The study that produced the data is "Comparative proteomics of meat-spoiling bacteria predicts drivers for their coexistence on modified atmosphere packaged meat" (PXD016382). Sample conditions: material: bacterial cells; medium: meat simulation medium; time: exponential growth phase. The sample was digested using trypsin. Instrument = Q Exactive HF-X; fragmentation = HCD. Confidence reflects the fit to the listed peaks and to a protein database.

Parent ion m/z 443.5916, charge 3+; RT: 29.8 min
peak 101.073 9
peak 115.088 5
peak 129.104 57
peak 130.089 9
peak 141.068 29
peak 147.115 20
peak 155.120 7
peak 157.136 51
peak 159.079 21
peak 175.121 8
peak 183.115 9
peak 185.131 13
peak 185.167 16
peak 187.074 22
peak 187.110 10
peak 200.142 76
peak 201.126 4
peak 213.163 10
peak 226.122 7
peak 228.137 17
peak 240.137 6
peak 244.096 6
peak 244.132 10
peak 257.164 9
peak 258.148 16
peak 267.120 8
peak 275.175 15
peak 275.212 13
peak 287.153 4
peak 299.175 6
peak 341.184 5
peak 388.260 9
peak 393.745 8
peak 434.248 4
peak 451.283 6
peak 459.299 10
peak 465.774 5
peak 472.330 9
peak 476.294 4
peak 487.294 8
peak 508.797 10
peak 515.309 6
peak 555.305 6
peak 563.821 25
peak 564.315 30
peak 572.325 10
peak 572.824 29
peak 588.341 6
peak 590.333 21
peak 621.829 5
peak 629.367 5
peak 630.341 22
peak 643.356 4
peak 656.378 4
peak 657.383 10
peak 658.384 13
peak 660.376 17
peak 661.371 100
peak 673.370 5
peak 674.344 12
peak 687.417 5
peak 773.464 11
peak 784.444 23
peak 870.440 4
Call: ALDVDKVTPN[Deamidated]KK
Assignment confidence: very high, 98%
Lower-ranked matches: none found
Modified residues: deamidation on N10 | Formula: C58H101N15O20 | Error: +13.7 ppm | Intensity explained: 31% | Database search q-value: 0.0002 | Precursor neutral mass: 1327.753 Da | Residues the ladder does not order: D5-K6, P9-N10
Labelled peaks: 147.115 = y1, 275.212 = y2, 487.294 = y4, 588.341 = y5, 687.417 = y6, 465.774 = y8^2+, 515.309 = y9^2+, 572.824 = y10^2+, 629.367 = y11^2+, 185.131 = b2, 129.104 = y1-18, 130.089 = y1-17, 187.110 = y3-17^2+, 563.821 = y10-18^2+, 564.315 = y10-17^2+, 157.136 = a2